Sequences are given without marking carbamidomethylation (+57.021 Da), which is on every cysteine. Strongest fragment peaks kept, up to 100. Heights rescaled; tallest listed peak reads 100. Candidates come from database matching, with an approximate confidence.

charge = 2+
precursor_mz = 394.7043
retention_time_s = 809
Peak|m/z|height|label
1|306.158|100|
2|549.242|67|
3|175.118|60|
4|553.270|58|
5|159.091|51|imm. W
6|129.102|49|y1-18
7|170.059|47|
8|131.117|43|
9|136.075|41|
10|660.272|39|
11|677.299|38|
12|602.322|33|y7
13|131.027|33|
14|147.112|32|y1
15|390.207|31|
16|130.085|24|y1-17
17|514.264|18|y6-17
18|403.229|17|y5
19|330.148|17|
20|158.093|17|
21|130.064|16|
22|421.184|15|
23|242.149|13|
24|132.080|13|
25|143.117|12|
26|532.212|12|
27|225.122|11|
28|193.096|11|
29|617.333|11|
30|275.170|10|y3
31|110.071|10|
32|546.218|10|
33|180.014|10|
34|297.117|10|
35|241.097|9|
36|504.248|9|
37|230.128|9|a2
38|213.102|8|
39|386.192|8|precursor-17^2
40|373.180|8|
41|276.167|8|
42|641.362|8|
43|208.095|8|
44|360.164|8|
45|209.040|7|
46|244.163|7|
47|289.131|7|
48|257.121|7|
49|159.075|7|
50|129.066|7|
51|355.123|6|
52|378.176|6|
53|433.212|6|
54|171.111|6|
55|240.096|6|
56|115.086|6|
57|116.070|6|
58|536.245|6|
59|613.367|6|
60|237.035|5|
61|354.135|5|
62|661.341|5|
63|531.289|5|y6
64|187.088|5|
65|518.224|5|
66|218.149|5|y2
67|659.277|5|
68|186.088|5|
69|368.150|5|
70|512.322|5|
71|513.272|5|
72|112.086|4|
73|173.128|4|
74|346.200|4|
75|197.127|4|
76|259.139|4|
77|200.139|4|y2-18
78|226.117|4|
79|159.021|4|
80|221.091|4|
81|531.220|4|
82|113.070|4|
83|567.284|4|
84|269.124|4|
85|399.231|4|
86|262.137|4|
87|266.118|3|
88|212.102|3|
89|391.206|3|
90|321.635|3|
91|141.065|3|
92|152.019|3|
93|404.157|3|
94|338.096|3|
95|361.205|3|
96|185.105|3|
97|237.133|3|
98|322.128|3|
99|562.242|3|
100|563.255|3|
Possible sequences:
1) WAQGAGAK (99%)
Backbone bonds with an ion: 6 of 7; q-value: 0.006; Taxon: Homo sapiens

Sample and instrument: The sample was prepared from Homo sapiens. Sample conditions: strain: A549; material: cell lysate immunoprecipitate; extract: anti-FLAG immunoprecipitation. Digestion protease: trypsin. Fragmentation was carried out by HCD, with Orbitrap Exploris 480 as the instrument.